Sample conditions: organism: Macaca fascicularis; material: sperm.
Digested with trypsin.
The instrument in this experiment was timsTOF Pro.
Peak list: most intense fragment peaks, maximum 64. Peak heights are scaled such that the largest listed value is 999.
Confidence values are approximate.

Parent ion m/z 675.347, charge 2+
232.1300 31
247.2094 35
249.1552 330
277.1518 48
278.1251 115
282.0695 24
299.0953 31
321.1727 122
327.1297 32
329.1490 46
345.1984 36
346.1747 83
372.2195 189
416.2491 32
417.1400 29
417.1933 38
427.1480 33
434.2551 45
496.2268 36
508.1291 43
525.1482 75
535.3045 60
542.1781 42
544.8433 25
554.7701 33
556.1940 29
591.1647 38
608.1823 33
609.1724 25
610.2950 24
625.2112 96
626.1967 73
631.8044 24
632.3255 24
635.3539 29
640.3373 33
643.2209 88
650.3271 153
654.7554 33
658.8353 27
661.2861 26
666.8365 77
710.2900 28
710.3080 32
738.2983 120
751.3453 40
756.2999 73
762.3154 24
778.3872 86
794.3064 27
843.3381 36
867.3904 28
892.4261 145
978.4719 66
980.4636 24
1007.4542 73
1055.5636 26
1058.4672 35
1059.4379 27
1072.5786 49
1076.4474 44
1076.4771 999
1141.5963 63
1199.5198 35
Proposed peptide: not identified